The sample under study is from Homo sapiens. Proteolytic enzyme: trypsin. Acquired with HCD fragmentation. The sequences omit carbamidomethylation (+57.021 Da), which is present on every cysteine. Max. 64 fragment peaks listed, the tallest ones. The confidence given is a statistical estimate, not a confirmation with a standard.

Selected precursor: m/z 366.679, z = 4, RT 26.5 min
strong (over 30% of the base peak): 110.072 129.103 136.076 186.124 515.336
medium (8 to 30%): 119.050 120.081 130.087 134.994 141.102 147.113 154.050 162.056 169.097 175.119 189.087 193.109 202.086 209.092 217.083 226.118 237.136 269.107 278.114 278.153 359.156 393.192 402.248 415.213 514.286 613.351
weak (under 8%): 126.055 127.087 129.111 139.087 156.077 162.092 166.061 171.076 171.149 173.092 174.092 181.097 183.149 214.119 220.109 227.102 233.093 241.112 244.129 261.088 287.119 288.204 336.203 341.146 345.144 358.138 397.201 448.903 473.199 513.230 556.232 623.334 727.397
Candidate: DKDNTYNVVHMK
Match probability: 99%
Modifications: none; Elemental formula: C62H98N18O21S; Explained intensity: 48%; Backbone bonds with an ion: 9 of 11; Source protein: Dual specificity tyrosine-phosphorylation-regulated kinase 4 (DYRK4, Q9NR20); Location: 159-170; Residues the ladder does not order: D1-K2, T5-Y6
Marked peaks: Y immonium (136.076), y1-H2O (129.103), H immonium (110.072), y4 (514.286), y3 (415.213), b2-H2O (226.118), y2 (278.153), y1-NH3 (130.087), y1 (147.113), y5 (613.351), b3 (359.156), b4 (473.199), b2 (244.129), internal-VVH (336.203), y3-H2O (397.201), y6 (727.397), b3-H2O++ (171.076), b3-H2O (341.146), b5-H2O (556.232), b2-NH3 (227.102)